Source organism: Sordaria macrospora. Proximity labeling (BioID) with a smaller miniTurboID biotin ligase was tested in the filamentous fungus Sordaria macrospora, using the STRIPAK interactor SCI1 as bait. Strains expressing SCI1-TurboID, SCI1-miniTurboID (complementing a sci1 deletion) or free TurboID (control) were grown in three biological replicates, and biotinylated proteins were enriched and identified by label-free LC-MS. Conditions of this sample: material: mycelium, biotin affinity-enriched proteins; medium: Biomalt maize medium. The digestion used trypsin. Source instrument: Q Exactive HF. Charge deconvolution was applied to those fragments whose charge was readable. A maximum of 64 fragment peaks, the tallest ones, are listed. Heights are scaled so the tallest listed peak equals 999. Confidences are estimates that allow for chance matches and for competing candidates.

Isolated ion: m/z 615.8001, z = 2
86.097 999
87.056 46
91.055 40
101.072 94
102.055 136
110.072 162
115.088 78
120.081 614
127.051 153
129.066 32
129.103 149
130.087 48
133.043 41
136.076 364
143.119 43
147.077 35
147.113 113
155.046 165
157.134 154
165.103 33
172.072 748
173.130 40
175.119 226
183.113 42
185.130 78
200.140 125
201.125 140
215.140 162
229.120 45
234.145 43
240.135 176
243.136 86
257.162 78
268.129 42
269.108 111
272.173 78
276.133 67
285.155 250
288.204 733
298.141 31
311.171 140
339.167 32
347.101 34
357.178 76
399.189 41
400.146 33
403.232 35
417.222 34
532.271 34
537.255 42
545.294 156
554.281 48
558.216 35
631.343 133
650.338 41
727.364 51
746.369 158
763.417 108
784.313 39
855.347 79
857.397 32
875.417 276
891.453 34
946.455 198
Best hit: GNLAEDVEDIR
Probability: 0.99
Could also be: none
Elemental formula: C50H83N15O21 | Theoretical neutral mass: 1229.5888 Da | Share of listed intensity explained: 55% | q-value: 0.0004 | Protein match: Alpha-1,4 glucan phosphorylase (SMACR_09126, A0A8S8ZGG3) | Position in protein: 767-777 | Protein's organism: Sordaria macrospora | Neutral mass: 1229.586 Da | Order not shown by the fragments: G1-N2
Fragment assignments:
ion	m/z
y1 +R	175.12
y2 +I	288.20
y3 +D	403.23
y4 +E	532.27
y5 +V	631.34
y6 +D	746.37
y7 +E	875.42
y8 +A	946.46
b2 +GN	172.07
b3 +L	285.16
y7-H2O	857.40
b2-NH3	155.05
b3-NH3	268.13
b4-NH3	339.17
a3	257.16
internal LA-CO	157.13
internal LA	185.13
internal VE-CO	201.13
internal VE	229.12
imm. L/I	86.10
imm. N	87.06
imm. E	102.06